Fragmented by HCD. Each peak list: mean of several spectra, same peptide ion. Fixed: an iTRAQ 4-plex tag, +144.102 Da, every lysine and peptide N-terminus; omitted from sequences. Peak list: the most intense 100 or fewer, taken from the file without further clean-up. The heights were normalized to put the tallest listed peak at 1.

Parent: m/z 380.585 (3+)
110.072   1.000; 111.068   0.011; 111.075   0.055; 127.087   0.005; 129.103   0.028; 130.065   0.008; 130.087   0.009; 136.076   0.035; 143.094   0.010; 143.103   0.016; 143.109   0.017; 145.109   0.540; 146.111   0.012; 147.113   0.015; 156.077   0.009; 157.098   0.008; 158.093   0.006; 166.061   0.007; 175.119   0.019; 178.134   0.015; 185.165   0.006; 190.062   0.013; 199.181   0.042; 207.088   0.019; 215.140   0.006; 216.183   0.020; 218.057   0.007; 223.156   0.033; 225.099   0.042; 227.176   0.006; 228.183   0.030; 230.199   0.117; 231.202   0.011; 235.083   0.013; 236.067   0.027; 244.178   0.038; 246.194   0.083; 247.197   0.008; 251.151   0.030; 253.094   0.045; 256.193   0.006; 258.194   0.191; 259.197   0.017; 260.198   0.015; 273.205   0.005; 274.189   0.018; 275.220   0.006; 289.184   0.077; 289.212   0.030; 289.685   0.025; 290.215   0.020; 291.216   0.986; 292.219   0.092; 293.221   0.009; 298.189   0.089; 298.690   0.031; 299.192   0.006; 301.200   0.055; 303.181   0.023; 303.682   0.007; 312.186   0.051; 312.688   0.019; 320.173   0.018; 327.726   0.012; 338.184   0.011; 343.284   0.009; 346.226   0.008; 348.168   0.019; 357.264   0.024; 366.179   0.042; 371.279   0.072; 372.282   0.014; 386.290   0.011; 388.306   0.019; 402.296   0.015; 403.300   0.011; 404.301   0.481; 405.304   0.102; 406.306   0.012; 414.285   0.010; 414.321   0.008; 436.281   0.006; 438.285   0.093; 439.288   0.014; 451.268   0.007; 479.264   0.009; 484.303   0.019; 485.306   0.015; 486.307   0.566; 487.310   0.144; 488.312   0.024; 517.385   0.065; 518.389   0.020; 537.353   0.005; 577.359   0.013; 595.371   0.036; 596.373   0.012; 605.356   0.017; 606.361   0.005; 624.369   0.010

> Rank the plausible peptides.
ILDHLLK, probability 99%

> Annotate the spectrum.
291.22 y1+, 404.30 y2+, 517.39 y3+, 327.73 y4++, 258.19 b1+, 371.28 b2+, 486.31 b3+, 312.19 b4++, 273.21 y1-H2O+, 274.19 y1-NH3+, 386.29 y2-H2O+, 605.36 b4-H2O+, 303.18 b4-H2O++, 230.20 a1+, 343.28 a2+, 199.18 internal-LL-CO, 223.16 internal-HL-CO, 225.10 internal-DH-CO, 227.18 internal-LL, 251.15 internal-HL, 253.09 internal-DH, 366.18 internal-LDH, 479.26 internal-LDHL, 110.07 immonium H, 145.11 whole tag, 111.08 immonium H M+1, 146.11 whole tag M+1, 231.20 a1+ M+1, 259.20 b1+ M+1, 292.22 y1+ M+1, 293.22 y1+ M+2, 303.68 b4-H2O++ M+1, 312.69 b4++ M+1, 372.28 b2+ M+1, 405.30 y2+ M+1, 406.31 y2+ M+2, 487.31 b3+ M+1, 488.31 b3+ M+2, 518.39 y3+ M+1, 606.36 b4-H2O+ M+1

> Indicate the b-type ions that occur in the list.
b1, b2, b3 and b4.